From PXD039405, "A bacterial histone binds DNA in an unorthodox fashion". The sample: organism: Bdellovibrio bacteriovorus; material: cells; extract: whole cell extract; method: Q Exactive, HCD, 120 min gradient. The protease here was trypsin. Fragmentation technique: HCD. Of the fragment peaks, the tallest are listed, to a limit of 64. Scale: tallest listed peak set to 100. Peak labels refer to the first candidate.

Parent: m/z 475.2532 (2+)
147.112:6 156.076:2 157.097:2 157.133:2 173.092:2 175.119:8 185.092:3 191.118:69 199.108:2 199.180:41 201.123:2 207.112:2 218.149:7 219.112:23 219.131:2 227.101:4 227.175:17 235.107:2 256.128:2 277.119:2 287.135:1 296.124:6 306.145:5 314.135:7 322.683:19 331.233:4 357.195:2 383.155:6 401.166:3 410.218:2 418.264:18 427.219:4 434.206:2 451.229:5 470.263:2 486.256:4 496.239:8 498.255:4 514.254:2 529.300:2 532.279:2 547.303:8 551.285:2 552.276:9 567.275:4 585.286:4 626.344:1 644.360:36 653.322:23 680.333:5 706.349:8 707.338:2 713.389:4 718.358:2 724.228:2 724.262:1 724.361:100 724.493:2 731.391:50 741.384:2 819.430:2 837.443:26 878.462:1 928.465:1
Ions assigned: 147.112 = y1; 157.097 = internal SP-CO; 185.092 = internal SP; 191.118 = a2; 199.108 = internal PE-CO; 201.123 = y2-NH3; 207.112 = internal FS-CO; 218.149 = y2; 219.112 = b2; 227.101 = internal PE; 235.107 = internal FS; 296.124 = internal SPE-H2O; 306.145 = b3; 314.135 = internal SPE; 322.683 = y6^2; 331.233 = y3; 357.195 = y7-H2O^2; 401.166 = internal SPES; 418.264 = y4; 427.219 = internal PESL; 498.255 = internal PESLA; 529.300 = y5-H2O; 547.303 = y5; 626.344 = y6-H2O; 644.360 = y6; 731.391 = y7; 878.462 = y8
Top candidate: AFSPESLAK
Match confidence: confident
Calculated monoisotopic mass: 948.4916 Da
Error: +0.2 ppm
Bond coverage: 8 of 8
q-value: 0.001
Taxon: Bdellovibrio bacteriovorus
Specificity: one end was not made by the enzyme